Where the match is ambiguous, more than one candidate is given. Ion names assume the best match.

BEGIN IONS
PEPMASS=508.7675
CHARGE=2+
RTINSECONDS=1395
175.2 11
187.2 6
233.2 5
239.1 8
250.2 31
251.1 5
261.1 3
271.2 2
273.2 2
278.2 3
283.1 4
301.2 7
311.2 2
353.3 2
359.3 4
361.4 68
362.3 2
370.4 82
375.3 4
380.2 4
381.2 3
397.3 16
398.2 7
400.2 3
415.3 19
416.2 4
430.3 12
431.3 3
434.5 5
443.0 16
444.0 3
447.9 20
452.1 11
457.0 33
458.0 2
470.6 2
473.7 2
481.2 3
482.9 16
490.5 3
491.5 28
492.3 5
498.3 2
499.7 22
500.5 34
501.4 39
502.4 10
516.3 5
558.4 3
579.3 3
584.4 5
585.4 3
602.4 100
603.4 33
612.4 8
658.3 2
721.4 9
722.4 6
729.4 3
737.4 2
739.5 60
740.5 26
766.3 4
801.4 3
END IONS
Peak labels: 175.2 is y1 | 250.2 is a2 | 261.1 is b2-NH3 | 271.2 is y2-NH3 | 278.2 is b2 | 359.3 is y3 | 370.4 is y7++ | 397.3 is b3-H2O | 415.3 is b3 | 416.2 is b3 isotope | 430.3 is y4 | 431.3 is y4 isotope | 443.0 is y8-H2O++ | 452.1 is y8++ | 498.3 is b4-H2O | 499.7 is prec-H2O++ | 501.4 is y5 | 502.4 is y5 isotope | 516.3 is b4 | 584.4 is y6-H2O | 602.4 is y6 | 603.4 is y6 isotope | 658.3 is b6 | 721.4 is y7-H2O | 729.4 is b7 | 739.5 is y7 | 740.5 is y7 isotope
Candidate: NYHTAAALR (0.99)
Elemental formula: C44H69N15O13 | Calculated mass: 1015.5199 Da | Mass error: +0.5 ppm | Explained intensity: 62% | Neutral mass: 1015.520 Da | Residues whose order the peaks leave open: none

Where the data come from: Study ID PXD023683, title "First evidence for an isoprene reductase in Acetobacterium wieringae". Pooled cell aggregates bead-beaten, 30 kDa filter washed, FASP with DTT/iodoacetamide and trypsin; nanoLC C18 30 min gradient, Orbitrap Fusion Lumos positive ESI data-dependent acquisition, label-free. Experimental condition: organism: enrichment culture (Acetobacterium wieringae and Comamonas sp.); material: cells; medium: H2/bicarbonate minimal medium; treatment: no isoprene; time: 10 days. The proteins were cleaved with trypsin. Acquisition details: instrument Orbitrap Fusion Lumos, fragmentation HCD. Expect fragment mass errors of up to 0.5 m/z.